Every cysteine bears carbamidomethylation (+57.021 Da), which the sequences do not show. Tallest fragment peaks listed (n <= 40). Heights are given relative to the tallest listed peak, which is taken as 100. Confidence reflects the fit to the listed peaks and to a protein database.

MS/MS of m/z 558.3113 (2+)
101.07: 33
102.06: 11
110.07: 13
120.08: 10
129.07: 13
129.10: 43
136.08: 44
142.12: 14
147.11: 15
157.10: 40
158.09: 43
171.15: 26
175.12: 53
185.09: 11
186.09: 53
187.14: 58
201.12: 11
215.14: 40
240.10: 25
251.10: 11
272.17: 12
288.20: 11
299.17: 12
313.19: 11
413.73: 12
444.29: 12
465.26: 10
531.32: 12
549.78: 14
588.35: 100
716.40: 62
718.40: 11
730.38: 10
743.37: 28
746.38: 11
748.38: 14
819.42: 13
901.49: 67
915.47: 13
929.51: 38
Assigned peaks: 101.07 immonium Q; 129.10 GV-CO internal; 157.10 GV internal; 158.09 y1-NH3; 175.12 y1; 186.09 GQ internal; 187.14 a2; 215.14 b2; 288.20 y2; 413.73 y8-H2O++; 444.29 y4; 531.32 y5; 588.35 y6; 716.40 y7; 901.49 y9
Peptide candidates:
1) LTGQQGSGVLR (confidence 99%)
Formula: C46H82N16O16 | Calculated mass: 1114.6095 Da | Error: -1.3 ppm | Explained intensity: 61% | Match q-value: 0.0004 | Residues the ladder does not order: L1-T2, G3-Q4, G8-V9

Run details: Digest: trypsin. Instrument: Q Exactive HF, HCD.